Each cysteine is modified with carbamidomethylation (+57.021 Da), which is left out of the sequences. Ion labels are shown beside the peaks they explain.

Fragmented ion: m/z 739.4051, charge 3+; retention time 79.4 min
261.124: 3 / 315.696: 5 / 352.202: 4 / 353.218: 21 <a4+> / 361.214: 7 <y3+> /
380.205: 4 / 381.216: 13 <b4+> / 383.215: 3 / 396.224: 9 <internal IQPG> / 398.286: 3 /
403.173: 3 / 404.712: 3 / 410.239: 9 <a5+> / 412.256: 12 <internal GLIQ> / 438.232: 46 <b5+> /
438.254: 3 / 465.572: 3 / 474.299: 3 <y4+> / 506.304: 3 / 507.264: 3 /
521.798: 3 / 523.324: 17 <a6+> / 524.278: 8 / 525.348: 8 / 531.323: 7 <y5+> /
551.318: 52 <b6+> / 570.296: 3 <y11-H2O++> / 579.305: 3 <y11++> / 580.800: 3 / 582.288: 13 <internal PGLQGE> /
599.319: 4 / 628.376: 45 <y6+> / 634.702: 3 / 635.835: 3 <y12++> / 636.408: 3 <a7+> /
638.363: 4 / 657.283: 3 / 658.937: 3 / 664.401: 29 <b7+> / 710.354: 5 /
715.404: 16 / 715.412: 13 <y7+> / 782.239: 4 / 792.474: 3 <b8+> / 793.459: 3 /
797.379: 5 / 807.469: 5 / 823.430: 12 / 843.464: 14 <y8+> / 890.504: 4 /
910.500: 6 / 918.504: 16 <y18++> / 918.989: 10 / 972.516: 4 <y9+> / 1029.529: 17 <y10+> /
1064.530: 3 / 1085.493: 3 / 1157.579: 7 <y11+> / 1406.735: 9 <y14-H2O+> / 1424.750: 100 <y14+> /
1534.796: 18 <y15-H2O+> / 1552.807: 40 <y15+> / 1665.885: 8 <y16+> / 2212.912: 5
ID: [Gln->pyro-Glu]-QGVIGLIQPGLQGEQSPGLSVR [0.99]
Modifications: cyclisation to pyroglutamate on the N-terminus | Chemical formula: C97H162N28O31 | Precursor error: -1.2 ppm

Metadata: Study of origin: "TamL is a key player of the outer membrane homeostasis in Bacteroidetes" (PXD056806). The biological source of the sample is Flavobacterium johnsoniae. Recorded for this sample: medium: CYE medium. Digestion enzyme: trypsin. Spectra from timsTOF Pro.